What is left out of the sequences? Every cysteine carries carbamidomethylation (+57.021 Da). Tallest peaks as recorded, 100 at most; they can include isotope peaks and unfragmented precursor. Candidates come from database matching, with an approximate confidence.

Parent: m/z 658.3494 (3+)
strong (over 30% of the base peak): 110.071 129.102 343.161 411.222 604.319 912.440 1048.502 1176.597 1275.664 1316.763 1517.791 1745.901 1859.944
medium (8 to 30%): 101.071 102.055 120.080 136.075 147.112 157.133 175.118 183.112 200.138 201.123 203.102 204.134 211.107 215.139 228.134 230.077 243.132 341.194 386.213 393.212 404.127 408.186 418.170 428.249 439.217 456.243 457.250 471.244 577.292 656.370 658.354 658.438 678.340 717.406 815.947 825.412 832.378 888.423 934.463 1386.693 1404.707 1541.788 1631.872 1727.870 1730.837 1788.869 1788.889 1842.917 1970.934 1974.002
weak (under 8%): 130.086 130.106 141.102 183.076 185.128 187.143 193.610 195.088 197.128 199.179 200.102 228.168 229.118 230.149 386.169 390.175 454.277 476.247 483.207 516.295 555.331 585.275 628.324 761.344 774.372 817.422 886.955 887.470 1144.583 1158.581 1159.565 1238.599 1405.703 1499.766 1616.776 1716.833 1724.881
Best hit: INDIIEVKNYDTTIHGK, very strong, 99%
Molecular formula: C87H141N23O29
Mass error: -0.1 ppm
From protein: Unconventional myosin-Id (MYO1D, O94832)
Organism: Homo sapiens
Measured neutral mass: 1972.026 Da
Residues the ladder does not order: Y10-D11
Peak identities: 102.055 immonium E, 110.071 immonium H, 129.102 y1-H2O, 130.086 y1-NH3, 130.106 y1-H2O isotope, 136.075 immonium Y, 147.112 y1, 187.143 internal TI-CO, 195.088 internal HG, 197.128 internal TI-H2O, 200.138 a2, 201.123 internal DI-CO, 203.102 internal TT, 204.134 y2, 211.107 b2-NH3, 215.139 internal TI, 228.134 b2, 228.168 internal VK, 229.118 internal DI, 230.077 internal ND, 243.132 internal IE, 341.194 y3, 343.161 b3, 428.249 a4, 439.217 b4-NH3, 454.277 y4, 456.243 b4, 471.244 internal DIIE, 656.370 y6, 815.947 y14++, 934.463 y8, 1048.502 y9, 1158.581 y10-H2O, 1159.565 y10-NH3, 1176.597 y10, 1275.664 y11, 1386.693 y12-H2O, 1404.707 y12, 1405.703 y12 isotope, 1517.791 y13, 1745.901 y15, 1842.917 y16-NH3, 1859.944 y16

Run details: Origin (species): Homo sapiens. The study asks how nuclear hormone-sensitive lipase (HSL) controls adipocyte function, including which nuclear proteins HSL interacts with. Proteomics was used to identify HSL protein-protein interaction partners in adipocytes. Proteins were proteolysed with trypsin. The instrument used was Q Exactive. Charge deconvolution was applied to those fragments whose charge was readable.